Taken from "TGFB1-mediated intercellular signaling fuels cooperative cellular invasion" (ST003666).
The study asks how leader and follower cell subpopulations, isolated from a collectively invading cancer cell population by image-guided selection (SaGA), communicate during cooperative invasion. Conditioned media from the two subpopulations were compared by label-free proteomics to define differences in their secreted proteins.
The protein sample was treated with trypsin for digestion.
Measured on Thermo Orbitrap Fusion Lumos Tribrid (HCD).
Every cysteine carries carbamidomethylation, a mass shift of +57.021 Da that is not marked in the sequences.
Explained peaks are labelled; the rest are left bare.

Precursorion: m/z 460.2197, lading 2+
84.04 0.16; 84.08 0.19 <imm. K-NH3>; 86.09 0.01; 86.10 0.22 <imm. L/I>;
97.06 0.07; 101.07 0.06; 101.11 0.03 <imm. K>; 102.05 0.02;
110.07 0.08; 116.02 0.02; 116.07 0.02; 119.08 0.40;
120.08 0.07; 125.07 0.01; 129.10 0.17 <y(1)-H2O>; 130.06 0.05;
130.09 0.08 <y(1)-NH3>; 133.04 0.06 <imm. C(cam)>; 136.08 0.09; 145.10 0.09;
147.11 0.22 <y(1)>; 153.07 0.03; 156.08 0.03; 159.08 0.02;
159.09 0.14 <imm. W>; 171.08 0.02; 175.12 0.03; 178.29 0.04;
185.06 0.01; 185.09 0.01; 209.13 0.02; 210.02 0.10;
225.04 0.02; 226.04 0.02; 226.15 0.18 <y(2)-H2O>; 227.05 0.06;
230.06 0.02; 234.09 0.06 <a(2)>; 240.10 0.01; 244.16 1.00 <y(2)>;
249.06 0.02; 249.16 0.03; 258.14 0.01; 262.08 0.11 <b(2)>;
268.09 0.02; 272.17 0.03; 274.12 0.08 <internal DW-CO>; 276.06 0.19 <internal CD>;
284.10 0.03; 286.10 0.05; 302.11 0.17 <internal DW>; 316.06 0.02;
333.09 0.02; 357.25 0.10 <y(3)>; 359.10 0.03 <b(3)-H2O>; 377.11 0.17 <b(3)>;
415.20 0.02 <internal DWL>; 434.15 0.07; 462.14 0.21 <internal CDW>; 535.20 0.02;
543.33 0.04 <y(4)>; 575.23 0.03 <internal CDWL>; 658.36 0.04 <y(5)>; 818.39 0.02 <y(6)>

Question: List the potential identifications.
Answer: TCDWLPK, high